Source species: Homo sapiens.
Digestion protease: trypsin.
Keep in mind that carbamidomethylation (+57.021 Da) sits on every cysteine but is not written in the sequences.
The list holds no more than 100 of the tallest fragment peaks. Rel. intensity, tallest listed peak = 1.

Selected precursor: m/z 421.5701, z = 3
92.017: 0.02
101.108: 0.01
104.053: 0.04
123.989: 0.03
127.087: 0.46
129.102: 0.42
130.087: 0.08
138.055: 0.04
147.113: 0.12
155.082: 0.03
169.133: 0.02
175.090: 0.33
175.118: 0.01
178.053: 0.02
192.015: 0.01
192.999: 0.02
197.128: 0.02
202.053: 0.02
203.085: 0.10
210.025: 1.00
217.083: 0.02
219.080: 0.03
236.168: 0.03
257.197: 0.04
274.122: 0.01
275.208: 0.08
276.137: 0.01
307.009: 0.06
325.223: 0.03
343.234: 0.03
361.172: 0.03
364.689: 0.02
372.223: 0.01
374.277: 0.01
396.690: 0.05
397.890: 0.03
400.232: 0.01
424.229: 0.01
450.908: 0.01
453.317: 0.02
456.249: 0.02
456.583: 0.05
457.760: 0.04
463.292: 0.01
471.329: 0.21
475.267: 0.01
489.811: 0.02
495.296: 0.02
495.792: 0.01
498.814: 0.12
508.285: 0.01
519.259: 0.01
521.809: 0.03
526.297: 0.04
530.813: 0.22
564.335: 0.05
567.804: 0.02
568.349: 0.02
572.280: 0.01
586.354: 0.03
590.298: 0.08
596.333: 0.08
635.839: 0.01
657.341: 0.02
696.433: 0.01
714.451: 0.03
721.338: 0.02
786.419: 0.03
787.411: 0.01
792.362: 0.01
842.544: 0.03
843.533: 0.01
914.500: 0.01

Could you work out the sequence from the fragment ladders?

Precursor neutral mass is 1261.688 Da (m/z 421.5701, charge state 3+).

y-ion series, C-terminus onward, starting at 19.018 (water plus a proton):
y1 147.113: +128.095 = K
y2 275.208: +128.095 = K
y3 374.277: +99.069 = V
y4 471.329: +97.052 = P
y5 586.354: +115.025 = D
y6 714.451: +128.097 = K
y7 842.544: +128.093 = K
Step from the final y ion to the whole peptide (MH+): 420.15 = an unread stretch

b fragments, read from the N-terminus, starting with one proton (1.007):
b2 203.085: +202.078 = maybe A + M, or D + S, or T + T; order not shown
b3 274.122: +71.037 = A

Joining the ladders at b 274.122 and y 842.544: 147.04 = M(+15.99)

Reading, N- to C-terminus: <gap 202.078>AM[Oxidation]KKDPVKK (unresolved stretches are given as masses).

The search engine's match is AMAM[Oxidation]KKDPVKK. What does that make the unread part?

- AM: calculated 202.078, observed 202.078
Whole peptide: calculated 1261.689 Da, measured 1261.688.

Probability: 0.99
Ion assignments:
imm. K 101.11
imm. M 104.05
y_1-H2O 129.10
y_1-NH3 130.09
y_1 147.11
a_2 175.09
b_2 203.09
y_4++ 236.17
y_2-H2O 257.20
b_3 274.12
y_2 275.21
int(PVK) 325.22
int(KKD) 372.22
y_3 374.28
b_7++ 396.69
y_10+++ 397.89
y_4-H2O 453.32
y_8-CH4SO++ 463.29
y_4 471.33
int(AM[Oxidation]KK) 475.27
y_8++ 495.30
y_9-CH4SO++ 498.81
int(M[Oxidation]KKD) 519.26
y_9-H2O++ 521.81
y_9++ 530.81
y_10-CH4SO++ 564.34
y_5-H2O 568.35
y_5 586.35
y_10++ 596.33
y_6-H2O 696.43
y_6 714.45
y_7 842.54